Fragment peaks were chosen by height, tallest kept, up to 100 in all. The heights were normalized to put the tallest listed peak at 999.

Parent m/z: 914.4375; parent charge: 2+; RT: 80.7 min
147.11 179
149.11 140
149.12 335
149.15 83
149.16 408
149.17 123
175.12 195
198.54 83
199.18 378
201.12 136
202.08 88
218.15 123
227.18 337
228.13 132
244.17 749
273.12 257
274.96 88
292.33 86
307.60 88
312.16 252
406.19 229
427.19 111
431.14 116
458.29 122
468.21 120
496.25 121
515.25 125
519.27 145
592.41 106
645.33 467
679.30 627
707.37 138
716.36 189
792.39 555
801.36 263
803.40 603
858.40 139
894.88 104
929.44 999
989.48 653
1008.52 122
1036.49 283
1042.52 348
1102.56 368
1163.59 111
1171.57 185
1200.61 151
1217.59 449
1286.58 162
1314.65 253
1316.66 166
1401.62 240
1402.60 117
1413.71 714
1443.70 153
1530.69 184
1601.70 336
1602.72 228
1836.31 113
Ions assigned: 175.12: y1 +R | 406.19: y3 +AC(cam) | 519.27: y4 +L | 679.30: y5 +C(cam) | 792.39: y6 +L | 929.44: y7 +H | 1042.52: y8 +L | 1171.57: y9 +E | 1286.58: y10 +D | 1401.62: y11 +D | 1530.69: y12 +E | 1601.70: y13 +A | 801.36: y13^2 | 227.18: b2 +LL | 1036.49: b9 | 199.18: a2 | 431.14: internal-AEDD
Proposed peptide: LLAEDDELHLC(cam)LAC(cam)R - 99%
Formula: C76H126N22O26S2
Cleavages seen: 12 of 14
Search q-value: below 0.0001
Protein: 3-keto-steroid reductase/17-beta-hydroxysteroid dehydrogenase 7 (HSD17B7, P56937)
Protein's organism: Homo sapiens
Neutral mass: 1826.860 Da

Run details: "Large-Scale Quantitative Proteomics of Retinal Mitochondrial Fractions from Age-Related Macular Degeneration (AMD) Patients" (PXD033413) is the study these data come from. Derived from Homo sapiens. The sample: material: retinal pigment epithelium, organelle-enriched fraction; clinical group: early AMD (Minnesota Grading System stage 2). Proteins were digested with trypsin. Acquisition instrument: Orbitrap Fusion Lumos.